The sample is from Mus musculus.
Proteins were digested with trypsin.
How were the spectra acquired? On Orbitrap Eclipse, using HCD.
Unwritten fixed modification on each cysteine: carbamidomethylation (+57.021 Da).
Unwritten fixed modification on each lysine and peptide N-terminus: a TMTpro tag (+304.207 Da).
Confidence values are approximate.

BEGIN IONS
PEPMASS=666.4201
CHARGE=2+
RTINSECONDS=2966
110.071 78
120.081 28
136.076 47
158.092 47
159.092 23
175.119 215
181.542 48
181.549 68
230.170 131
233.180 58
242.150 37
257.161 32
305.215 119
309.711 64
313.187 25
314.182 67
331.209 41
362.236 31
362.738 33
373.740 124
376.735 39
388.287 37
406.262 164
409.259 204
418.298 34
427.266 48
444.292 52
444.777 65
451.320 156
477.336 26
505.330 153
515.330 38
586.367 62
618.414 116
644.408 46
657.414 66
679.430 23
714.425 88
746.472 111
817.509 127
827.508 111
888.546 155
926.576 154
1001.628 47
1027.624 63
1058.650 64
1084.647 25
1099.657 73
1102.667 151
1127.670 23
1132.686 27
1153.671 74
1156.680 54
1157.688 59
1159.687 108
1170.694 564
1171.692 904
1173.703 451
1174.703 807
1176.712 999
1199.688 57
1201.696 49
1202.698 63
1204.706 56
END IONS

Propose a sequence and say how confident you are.
* TVLQAALGVR, 99%

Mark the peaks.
{"158.09": "y1-NH3", "175.12": "y1", "242.15": "internal ALG", "257.16": "y2-NH3", "305.22": "intact tag", "313.19": "internal LQA", "314.18": "y3-NH3", "331.21": "y3", "406.26": "b1", "427.27": "y4-NH3", "444.29": "y4", "477.34": "a2", "505.33": "b2", "515.33": "y5", "586.37": "y6", "618.41": "b3", "657.41": "parent-H2O++", "714.43": "y7", "746.47": "b4", "817.51": "b5", "827.51": "y8", "888.55": "b6", "926.58": "y9", "1001.63": "b7", "1058.65": "b8"}

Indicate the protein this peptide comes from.
Alsin (Als2, Q920R0), residues 42 to 51.

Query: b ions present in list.
b1, b2, b3, b4, b5, b6, b7 and b8.